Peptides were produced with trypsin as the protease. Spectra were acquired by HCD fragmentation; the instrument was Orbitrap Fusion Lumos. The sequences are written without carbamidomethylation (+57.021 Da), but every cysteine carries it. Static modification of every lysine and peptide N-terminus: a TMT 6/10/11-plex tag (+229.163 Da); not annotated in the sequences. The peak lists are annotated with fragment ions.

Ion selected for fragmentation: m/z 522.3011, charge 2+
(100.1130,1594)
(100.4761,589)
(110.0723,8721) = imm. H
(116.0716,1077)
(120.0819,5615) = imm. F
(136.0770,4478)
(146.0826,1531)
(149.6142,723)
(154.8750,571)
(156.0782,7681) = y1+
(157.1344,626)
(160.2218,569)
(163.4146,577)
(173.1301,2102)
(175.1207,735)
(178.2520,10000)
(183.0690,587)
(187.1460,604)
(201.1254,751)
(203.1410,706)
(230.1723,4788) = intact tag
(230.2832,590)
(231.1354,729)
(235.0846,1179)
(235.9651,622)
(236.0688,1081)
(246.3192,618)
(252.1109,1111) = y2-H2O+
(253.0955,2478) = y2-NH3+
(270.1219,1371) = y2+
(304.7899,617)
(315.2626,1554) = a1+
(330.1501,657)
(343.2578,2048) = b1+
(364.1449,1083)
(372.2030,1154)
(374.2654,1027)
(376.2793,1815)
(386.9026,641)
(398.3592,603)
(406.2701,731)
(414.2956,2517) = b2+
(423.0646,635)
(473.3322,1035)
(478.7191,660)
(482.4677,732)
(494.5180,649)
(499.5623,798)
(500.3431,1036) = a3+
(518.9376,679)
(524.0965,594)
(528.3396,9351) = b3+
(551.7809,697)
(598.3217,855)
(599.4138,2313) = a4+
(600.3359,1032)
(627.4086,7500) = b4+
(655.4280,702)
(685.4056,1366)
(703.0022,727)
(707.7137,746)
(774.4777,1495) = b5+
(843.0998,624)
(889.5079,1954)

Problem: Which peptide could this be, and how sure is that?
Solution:
1. IANVFNH | 0.98

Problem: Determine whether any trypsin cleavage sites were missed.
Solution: It has none.

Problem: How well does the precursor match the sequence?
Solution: Theory gives m/z 522.2954; the error is then +10.9 ppm.

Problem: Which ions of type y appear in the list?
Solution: y1 and y2.

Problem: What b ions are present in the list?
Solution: b1, b2, b3, b4 and b5.